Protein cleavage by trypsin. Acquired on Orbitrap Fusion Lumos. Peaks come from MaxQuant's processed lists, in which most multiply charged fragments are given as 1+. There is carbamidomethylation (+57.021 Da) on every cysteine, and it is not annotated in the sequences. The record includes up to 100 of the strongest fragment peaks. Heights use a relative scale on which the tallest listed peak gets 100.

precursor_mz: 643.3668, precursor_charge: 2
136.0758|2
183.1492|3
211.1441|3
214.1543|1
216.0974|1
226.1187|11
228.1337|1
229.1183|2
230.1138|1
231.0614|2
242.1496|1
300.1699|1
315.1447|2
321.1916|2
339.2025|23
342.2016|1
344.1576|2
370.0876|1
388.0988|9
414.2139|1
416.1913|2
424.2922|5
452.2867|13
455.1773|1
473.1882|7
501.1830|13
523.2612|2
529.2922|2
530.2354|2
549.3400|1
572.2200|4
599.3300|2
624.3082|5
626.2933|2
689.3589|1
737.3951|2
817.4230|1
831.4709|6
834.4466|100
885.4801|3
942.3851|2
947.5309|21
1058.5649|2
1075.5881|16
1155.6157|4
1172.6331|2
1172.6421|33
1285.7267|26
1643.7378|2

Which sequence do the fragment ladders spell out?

The neutral mass is 1284.719 Da for the 2+ precursor at m/z 643.3668.

y ladder as read from the C-terminus, with water plus a proton (19.018) as the base:
y? 523.2612: +504.2434 = a gap, left open
y? 624.3082: +101.0470 = T
y? 737.3951: +113.0869 = L/I
y? 834.4466: +97.0515 = P
y? 947.5309: +113.0843 = L/I
y? 1075.5881: +128.0572 = Q
y? 1172.6421: +97.0540 = P
The whole peptide (MH+) lies 113.08 above the last y ion, matching L/I

b ladder, read from the N-terminal end, beginning with a proton (1.007):
b2 211.1441: +210.1368 = tentatively L/I + P, order unknown
b3 339.2025: +128.0584 = Q
b4 452.2867: +113.0842 = L/I
b5 549.3400: +97.0533 = P

Together the steps give LPQLPLT<504.2434>, with each open stretch written as its mass. L is written for L/I.

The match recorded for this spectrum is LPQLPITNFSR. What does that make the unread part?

NFSR weighs 504.244, for the gap of 504.2434.
Total: 1284.719 Da calculated, 1284.719 Da from the precursor.

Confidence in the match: very high, 99%
Labelled peaks: a2 183.1492; b2 211.1441; internal QL-28 214.1543; internal TN 216.0974; internal PQ 226.1187; internal QL 242.1496; b3-18 321.1916; b3 339.2025; a4 424.2922; b4 452.2867; y4 523.2612; y9-18^2 529.2922; b5 549.3400; y5 624.3082; y6 737.3951; y7-17 817.4230; y7 834.4466; y8 947.5309; y9-17 1058.5649; y9 1075.5881; y10-17 1155.6157; y10 1172.6421; p 1285.7267